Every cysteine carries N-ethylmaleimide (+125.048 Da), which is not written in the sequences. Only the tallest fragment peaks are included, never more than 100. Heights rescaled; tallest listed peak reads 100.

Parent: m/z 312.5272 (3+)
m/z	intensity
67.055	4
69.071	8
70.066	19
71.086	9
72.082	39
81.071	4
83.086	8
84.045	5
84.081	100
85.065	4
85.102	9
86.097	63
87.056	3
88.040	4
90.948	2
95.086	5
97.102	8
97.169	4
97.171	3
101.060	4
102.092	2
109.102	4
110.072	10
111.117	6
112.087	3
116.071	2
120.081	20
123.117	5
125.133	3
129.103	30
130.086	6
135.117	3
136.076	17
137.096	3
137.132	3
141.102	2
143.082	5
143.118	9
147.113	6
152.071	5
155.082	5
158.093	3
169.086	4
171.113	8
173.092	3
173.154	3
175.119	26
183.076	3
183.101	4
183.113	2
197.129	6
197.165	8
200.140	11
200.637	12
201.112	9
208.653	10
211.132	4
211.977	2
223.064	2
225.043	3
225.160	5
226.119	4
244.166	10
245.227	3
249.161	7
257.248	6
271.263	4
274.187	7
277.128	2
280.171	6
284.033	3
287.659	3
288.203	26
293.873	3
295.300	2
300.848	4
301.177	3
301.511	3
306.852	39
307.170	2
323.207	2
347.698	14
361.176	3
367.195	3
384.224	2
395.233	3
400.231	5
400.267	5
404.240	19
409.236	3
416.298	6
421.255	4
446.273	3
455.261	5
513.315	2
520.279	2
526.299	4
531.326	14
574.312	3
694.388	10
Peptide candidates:
  KIYDKLR | 0.99
Theoretical neutral mass: 934.5600 Da
Share of listed intensity explained: 45%
Cleavages seen: 6 of 6
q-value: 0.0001
Protein match: Smallminded, isoform A (smid, Q9VS62)
Location: 924-930
Protein's organism: Drosophila melanogaster
Assignments: 84.08 [imm. K-NH3] | 86.10 [imm. L/I] | 88.04 [imm. D] | 112.09 [imm. R-NH3] | 136.08 [imm. Y] | 158.09 [y1-NH3] | 175.12 [y1] | 200.14 [y3-NH3²⁺] | 208.65 [y3²⁺] | 225.16 [b2-NH3] | 288.20 [y2] | 306.85 [p-NH3³⁺] | 347.70 [y5²⁺] | 395.23 [y6-H2O²⁺] | 404.24 [y6²⁺] | 416.30 [y3] | 513.32 [y4-H2O] | 520.28 [b4] | 531.33 [y4] | 694.39 [y5]

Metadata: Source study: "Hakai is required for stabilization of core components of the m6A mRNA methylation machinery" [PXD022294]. Organism of origin: Drosophila melanogaster. Sample conditions: strain: S2R+; material: cells; genotype: control knockdown (lacZ dsRNA). The sample was digested using trypsin. Tandem mass spectra were obtained on Q Exactive Plus by means of HCD fragmentation.